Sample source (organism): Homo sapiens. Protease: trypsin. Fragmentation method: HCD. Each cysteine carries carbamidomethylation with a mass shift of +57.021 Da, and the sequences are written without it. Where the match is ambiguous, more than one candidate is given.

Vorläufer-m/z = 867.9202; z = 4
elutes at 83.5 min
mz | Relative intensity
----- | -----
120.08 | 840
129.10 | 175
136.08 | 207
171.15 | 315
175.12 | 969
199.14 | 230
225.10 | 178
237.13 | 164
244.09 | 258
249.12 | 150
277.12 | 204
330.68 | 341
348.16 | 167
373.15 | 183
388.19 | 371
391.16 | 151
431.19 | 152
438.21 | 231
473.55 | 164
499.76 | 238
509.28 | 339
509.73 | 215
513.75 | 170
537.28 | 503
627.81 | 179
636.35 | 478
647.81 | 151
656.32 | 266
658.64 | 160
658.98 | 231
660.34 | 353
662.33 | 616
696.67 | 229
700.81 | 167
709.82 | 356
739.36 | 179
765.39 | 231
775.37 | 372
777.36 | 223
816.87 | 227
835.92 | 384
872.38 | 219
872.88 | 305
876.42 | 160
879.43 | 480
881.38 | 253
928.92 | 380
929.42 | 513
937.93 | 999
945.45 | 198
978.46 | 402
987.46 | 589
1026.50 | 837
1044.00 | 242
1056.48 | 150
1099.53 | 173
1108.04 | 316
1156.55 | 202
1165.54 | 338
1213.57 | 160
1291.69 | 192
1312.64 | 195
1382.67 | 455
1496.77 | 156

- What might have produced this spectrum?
  VVNSHVENFLDGALVLEVDERDQDDEEARR (very strong)

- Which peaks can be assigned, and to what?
  175.12 [y1+]; 660.34 [y5+]; 330.68 [y5++]; 775.37 [y6+]; 388.19 [y6++]; 509.73 [y8++]; 709.82 [y11++]; 473.55 [y11+++]; 816.87 [y13++]; 881.38 [y14++]; 937.93 [y15++]; 987.46 [y16++]; 658.64 [y16+++]; 1044.00 [y17++]; 1108.04 [y19++]; 1165.54 [y20++]; 199.14 [b2+]; 537.28 [b5+]; 636.35 [b6+]; 765.39 [b7+]; 879.43 [b8+]; 1026.50 [b9+]; 513.75 [b9++]; 627.81 [b11++]; 656.32 [b12++]; 1382.67 [b13+]; 872.38 [y7-H2O+]; 700.81 [y11-H2O++]; 872.88 [y14-NH3++]; 928.92 [y15-H2O++]; 929.42 [y15-NH3++]; 978.46 [y16-H2O++]; 1099.53 [y19-NH3++]; 1156.55 [y20-H2O++]; 1213.57 [y21-NH3++]; 647.81 [b12-NH3++]; 171.15 [a2+]; 509.28 [a5+]; 225.10 [int(SH)]; 237.13 [int(HV)]; 244.09 [int(EN)]; 373.15 [int(ENF-H2O)]; 391.16 [int(ENF)]; 438.21 [int(VNSH)]; 120.08 [imm(F)]; 658.98 [y16+++ 13C]

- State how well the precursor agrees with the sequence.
  Compared with the calculated m/z (867.9211), the error amounts to -1.0 ppm.

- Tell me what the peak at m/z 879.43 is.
  The ion b8+ accounts for m/z 879.43: the first 8 residues (VVNSHVEN), charge 1+.

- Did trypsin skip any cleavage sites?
  Missed sites: 2, after R21 and R29.

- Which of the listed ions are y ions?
  y1, y5, y6, y8, y11, y13, y14, y15, y16, y17, y19 and y20.